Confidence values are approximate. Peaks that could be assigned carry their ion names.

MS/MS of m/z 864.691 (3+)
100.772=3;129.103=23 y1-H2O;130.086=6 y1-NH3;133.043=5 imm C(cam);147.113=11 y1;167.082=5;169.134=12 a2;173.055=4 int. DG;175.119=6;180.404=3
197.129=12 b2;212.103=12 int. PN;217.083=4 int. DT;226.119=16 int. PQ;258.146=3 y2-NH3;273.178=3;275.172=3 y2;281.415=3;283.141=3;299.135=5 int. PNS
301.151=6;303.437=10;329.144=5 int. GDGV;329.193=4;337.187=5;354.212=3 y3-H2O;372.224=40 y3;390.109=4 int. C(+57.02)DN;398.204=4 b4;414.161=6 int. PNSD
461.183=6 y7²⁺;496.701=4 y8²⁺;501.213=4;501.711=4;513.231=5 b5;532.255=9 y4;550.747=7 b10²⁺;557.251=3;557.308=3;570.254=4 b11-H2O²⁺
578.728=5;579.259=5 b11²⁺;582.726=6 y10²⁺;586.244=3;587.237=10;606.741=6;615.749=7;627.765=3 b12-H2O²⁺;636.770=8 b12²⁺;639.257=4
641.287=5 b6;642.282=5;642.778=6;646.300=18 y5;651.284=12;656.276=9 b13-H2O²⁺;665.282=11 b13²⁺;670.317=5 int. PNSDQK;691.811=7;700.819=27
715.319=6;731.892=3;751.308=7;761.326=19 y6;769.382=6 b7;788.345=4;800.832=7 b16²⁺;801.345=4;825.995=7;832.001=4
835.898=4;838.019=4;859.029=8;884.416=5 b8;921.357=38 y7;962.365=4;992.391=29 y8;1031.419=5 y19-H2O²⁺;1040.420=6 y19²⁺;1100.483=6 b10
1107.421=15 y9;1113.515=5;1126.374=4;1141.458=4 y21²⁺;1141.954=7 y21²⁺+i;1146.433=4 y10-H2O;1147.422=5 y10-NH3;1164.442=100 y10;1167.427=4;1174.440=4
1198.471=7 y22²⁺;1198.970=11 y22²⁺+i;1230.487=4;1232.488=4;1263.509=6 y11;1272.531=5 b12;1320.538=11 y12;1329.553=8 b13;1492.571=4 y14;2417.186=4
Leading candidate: VPNSDQKDTDGDGVGDAC(+57.02)DNC(+57.02)PQK, very high
Modifications: carbamidomethylation on C18 and carbamidomethylation on C21
Theoretical neutral mass: 2591.0500 Da
Matched intensity: 71%
Backbone bonds with an ion: 21 of 23
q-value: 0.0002
Measured neutral mass: 2591.051 Da
Stretches of unproven order: V1-P2, T9-D10

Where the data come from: Digested with trypsin. The spectra were recorded on Q Exactive HF-X.